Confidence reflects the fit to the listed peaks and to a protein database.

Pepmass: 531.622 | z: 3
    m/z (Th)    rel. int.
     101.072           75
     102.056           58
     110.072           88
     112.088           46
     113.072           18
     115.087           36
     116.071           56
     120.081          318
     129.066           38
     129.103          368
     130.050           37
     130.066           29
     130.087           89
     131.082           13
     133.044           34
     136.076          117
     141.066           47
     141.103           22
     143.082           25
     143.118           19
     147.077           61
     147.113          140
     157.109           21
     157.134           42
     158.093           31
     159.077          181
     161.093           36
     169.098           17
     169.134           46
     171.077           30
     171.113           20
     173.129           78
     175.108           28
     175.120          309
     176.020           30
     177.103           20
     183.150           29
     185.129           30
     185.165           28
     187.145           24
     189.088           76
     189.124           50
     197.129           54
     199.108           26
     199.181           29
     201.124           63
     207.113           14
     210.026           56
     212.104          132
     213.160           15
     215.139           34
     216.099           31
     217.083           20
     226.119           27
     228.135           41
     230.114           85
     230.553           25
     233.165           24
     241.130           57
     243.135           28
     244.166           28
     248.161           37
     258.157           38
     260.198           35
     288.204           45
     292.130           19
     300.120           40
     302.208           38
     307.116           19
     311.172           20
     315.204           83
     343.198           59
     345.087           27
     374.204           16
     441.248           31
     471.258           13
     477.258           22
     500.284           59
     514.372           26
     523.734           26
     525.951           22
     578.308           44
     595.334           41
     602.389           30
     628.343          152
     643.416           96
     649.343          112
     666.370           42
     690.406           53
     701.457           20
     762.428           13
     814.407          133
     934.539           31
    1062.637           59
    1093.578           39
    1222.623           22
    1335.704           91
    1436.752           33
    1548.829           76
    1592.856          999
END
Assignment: TRLEQE[Carbamidomethyl]IATYRR
Chance of being right: 0.90
PTMs: carbamidomethylation on E6
Molecular formula: C67H113N23O22
Calculated monoisotopic mass: 1591.8431 Da
Observed mass: 1591.844 Da
Fragment annotation: 101.07 imm. Q; 102.06 imm. E; 112.09 imm. R-17; 136.08 imm. Y; 157.11 y1-18; 158.09 y1-17; 175.12 y1; 241.13 b2-17; 258.16 b2; 477.26 y3-17; 500.28 b4; 525.95 precursor-17^3; 578.31 y4-17; 595.33 y4; 628.34 b5; 649.34 y5-17; 666.37 y5; 762.43 y6-17; 814.41 b6; 1093.58 y8; 1222.62 y9; 1335.70 y10; 1592.86 precursor

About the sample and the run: The specimen is from Mus musculus. Enzyme: trypsin. Note that the instrument was Q Exactive HF. Fragments with a clear isotope pattern were recalculated as singly charged ions.